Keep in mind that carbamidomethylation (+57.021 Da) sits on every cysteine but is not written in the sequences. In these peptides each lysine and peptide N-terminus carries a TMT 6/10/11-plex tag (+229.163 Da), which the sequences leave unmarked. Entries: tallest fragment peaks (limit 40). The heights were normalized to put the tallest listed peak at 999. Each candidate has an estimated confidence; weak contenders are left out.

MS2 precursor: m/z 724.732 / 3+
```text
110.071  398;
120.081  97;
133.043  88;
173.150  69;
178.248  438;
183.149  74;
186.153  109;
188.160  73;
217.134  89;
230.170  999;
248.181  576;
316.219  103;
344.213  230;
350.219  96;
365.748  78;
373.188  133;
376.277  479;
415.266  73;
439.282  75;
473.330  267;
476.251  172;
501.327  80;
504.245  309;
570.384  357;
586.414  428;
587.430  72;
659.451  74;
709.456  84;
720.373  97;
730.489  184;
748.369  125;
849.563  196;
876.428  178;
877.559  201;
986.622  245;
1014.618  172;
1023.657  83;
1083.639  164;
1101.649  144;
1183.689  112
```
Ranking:
1. NCPFQLCSPIRPPK (prob. 99%)
Elemental formula: C91[13C]8H160N24[15N]2O24S2
Calculated mass: 2171.1749 Da
Share of listed intensity explained: 49%
Backbone bonds with an ion: 9 of 13
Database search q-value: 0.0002
Protein match: Prolyl endopeptidase-like (PREPL, Q4J6C6)
Organism: Homo sapiens
Observed mass: 2171.174 Da
Order not shown by the fragments: P3-F4, S8-R11
Peak assignments:
376.277  y1
473.330  y2
570.384  y3
1023.657  y7
1183.689  y8
344.213  b1
504.245  b2
748.369  b4
876.428  b5
709.456  y4-NH3
316.219  a1
476.251  a2
720.373  a4
373.188  int(PFQ)
120.081  imm F
133.043  imm C(cam)
230.170  whole tag

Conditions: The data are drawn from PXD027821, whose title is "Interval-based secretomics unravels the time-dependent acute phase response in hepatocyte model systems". Species of origin: Homo sapiens. Sample details: material: secretome (cell culture supernatant). Digested with trypsin. Acquisition instrument: Q Exactive.